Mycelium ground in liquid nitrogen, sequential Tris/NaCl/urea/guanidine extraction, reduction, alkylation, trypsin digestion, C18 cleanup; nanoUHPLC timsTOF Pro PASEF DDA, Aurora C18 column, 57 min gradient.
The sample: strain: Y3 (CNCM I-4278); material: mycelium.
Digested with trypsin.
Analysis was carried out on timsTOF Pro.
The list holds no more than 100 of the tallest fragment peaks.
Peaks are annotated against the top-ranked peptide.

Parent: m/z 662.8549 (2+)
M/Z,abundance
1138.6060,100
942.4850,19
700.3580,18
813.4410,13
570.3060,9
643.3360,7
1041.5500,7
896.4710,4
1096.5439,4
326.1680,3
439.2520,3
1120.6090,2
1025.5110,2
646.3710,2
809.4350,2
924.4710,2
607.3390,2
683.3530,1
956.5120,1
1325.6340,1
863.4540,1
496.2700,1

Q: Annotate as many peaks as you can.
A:
326.1680	int. PVE
439.2520	int. PVEL
496.2700	int. PVELG
607.3390	b6-H2O+
643.3360	y6+
700.3580	y7+
813.4410	y8+
924.4710	y9-H2O+
942.4850	y9+
1041.5500	y10+
1138.6060	y11+

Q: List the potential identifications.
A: SVPVELGPNGVEK
Confidence: almost certain
Other possibilities: none found

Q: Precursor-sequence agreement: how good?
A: Calculated m/z: 662.8590; error: -6.2 ppm.